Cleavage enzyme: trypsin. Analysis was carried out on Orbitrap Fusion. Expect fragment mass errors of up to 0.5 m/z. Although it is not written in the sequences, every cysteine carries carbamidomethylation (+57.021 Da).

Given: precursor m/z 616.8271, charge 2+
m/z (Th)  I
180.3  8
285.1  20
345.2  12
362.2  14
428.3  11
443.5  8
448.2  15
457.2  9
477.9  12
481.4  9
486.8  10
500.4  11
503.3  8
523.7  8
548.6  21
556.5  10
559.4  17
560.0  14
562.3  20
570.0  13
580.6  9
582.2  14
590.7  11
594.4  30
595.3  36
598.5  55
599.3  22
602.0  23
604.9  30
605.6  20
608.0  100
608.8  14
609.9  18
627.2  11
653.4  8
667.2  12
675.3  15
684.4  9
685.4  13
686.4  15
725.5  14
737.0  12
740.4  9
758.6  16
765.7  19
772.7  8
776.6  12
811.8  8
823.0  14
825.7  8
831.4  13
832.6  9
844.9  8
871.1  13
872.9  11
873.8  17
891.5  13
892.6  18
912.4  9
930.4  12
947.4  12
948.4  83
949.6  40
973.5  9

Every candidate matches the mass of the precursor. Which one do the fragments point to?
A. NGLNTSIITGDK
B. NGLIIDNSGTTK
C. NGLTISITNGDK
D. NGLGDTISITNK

Candidate D: NGLGDTISITNK. Matched fragment ions of the b and y series: 4 for A, 4 for B, 3 for C and 11 for D.

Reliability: confident
Ion assignments: y3 at 362.2 | y5 at 562.3 | y6 at 675.3 | y8 at 891.5 | y9 at 948.4 | y11^2+ at 560.0 | b3 at 285.1 | y9-18 at 930.4 | b7-18 at 653.4 | b5 or y4-18 at 457.2 | precursor-18^2+ at 608.0 | y9 iso1 at 949.6